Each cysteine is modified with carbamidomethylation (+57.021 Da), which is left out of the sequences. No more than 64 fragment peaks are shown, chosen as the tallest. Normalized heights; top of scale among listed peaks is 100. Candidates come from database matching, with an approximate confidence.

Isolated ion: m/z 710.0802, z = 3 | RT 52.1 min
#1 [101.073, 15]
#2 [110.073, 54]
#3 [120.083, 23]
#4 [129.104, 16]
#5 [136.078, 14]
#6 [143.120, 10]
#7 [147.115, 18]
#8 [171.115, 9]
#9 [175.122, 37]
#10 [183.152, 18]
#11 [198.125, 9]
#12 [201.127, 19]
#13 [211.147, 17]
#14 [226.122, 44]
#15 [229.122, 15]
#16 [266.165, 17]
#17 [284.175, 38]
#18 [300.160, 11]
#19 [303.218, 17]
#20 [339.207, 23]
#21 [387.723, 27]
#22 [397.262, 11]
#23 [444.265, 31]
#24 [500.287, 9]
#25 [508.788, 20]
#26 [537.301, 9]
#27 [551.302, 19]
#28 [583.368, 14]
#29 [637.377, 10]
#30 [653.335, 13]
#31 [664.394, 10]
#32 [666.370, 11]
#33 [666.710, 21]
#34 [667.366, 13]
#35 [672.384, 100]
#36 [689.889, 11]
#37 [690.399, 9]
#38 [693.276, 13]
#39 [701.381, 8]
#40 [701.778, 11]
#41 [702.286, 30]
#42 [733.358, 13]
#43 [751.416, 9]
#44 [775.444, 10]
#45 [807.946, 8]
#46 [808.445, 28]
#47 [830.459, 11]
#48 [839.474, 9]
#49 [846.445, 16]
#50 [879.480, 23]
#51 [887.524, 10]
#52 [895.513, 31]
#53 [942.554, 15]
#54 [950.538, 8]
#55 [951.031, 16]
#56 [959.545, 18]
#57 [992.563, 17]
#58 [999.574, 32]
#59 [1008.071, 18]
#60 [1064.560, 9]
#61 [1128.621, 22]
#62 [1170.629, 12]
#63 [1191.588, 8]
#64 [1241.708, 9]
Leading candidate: IPQIQGIHLEGPYVSVIHK, near certain
Modifications: none; Calculated mass: 2127.1841 Da; Error: +16.3 ppm; Bond coverage: 13 of 18; Precursor neutral mass: 2127.219 Da
Interpreted peaks:
imm Q 101.073
imm H 110.073
y1-H2O 129.104
imm Y 136.078
y1 147.115
a2 183.152
b2 211.147
y2-H2O 266.165
y2 284.175
LEG internal 300.160
b3 339.207
y3 397.262
b8^2+ 444.265
y9^2+ 500.287
y5 583.368
b6 637.377
y18^3+ 672.384
y12^2+ 689.889
b15-H2O^2+ 807.946
b15-NH3^2+ 808.445
y15-NH3^2+ 830.459
b8 887.524
y16^2+ 895.513
y8 942.554
y17-H2O^2+ 950.538
y17-NH3^2+ 951.031
y17^2+ 959.545
y9 999.574
y18^2+ 1008.071
y10 1128.621
y11 1241.708

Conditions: Conditions of this sample: material: bacterial cells; medium: meat simulation medium; time: exponential growth phase. Proteins were proteolysed with trypsin. The peptide ions were fragmented by HCD; the mass spectrometer was Q Exactive HF-X.